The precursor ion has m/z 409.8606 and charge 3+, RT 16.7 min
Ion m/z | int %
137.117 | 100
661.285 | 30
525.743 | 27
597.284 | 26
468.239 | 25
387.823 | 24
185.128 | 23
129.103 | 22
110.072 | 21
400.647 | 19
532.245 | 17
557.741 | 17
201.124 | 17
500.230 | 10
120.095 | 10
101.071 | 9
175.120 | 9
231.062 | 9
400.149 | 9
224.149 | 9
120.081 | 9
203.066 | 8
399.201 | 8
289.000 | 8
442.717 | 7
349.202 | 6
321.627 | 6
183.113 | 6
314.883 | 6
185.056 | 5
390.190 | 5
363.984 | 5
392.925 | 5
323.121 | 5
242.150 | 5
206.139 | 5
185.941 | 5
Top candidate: IDDSK[Label:13C(6)15N(2)]EAM[Oxidation]ER[Label:13C(6)15N(4)], near certain, 99%
Formula: C35[13C]12H80N8[15N]6O21S | Error: +2.6 ppm | Share of listed intensity explained: 34% | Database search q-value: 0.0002 | From protein: Transformer-2 protein homolog alpha (TRA2A, Q13595) | Residues: 170-179 | Precursor neutral mass: 1226.560 Da | Stretches of unproven order: A7-E9
Peak identities: y(5) = 661.285; y(9)-CH4SO²⁺ = 525.743; y(5)-CH4SO = 597.284; y(1) = 185.128; y(4) = 532.245; y(9)²⁺ = 557.741; a(2) = 201.124; y(8)²⁺ = 500.230; y(6)²⁺ = 399.201; y(7)²⁺ = 442.717

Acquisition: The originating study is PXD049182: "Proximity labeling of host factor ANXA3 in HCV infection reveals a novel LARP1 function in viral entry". The sample: organism: Homo sapiens; hepatitis C virus; strain: Huh7.5; material: cell lysate streptavidin pull-down; extract: biotinylated proteins, streptavidin enrichment, in-gel trypsin digest. Peptides were generated by digestion with trypsin. Fragmentation by HCD; spectra measured on Q Exactive.